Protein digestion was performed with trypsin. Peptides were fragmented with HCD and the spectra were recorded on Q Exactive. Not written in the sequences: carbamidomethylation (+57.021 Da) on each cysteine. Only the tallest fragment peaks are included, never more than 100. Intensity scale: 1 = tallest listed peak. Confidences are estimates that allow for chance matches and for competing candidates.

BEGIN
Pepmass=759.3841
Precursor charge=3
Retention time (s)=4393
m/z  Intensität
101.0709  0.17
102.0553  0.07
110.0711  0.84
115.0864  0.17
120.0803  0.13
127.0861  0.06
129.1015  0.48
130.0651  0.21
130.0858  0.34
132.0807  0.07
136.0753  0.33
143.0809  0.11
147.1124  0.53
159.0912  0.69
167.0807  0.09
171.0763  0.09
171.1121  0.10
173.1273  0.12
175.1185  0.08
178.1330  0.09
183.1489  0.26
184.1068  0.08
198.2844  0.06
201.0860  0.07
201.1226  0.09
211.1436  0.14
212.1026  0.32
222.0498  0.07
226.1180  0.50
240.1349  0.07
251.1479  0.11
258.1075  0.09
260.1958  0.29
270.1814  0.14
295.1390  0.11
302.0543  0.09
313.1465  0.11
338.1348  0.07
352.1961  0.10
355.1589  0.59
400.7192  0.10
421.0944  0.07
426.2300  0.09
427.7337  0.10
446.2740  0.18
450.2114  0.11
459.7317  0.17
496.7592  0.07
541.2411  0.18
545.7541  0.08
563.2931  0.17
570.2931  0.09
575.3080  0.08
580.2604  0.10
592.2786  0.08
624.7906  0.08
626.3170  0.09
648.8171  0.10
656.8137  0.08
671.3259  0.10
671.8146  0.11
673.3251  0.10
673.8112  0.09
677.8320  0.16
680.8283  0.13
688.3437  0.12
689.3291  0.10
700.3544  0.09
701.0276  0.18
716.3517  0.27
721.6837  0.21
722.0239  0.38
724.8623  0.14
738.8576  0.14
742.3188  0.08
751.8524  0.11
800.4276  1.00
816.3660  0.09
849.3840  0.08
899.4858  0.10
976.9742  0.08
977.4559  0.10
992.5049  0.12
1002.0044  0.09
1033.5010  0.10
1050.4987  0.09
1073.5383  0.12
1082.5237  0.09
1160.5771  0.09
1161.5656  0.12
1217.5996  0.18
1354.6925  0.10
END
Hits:
1. IPNTHLVM(ox)HGSSSVPQEWLK (firm)
Mass error: -5.0 ppm | Matched intensity: 51% | Bond coverage: 13 of 19 | Observed mass: 2275.130 Da | Order not shown by the fragments: I1-P2, N3-T4, L6-M8
Labelled peaks: 101.07 (imm(Q)) | 102.06 (imm(E)) | 110.07 (imm(H)) | 129.10 (y1-H2O) | 130.09 (y1-NH3) | 147.11 (y1) | 159.09 (imm(W)) | 183.15 (a2) | 211.14 (b2) | 260.20 (y2) | 295.14 (PNT-H2O internal) | 313.15 (PNT internal) | 352.20 (y5++) | 355.16 (PQE internal) | 400.72 (y6++) | 426.23 (b4) | 446.27 (y3) | 541.24 (PQEW internal) | 563.29 (b5) | 575.31 (y4) | 677.83 (y12++) | 680.83 (b13-NH3++) | 689.33 (b13++) | 738.86 (b14++) | 800.43 (y6) | 899.49 (y7) | 1033.50 (y18++) | 1073.54 (y19-NH3++) | 1160.58 (y10) | 1217.60 (y11) | 1354.69 (y12)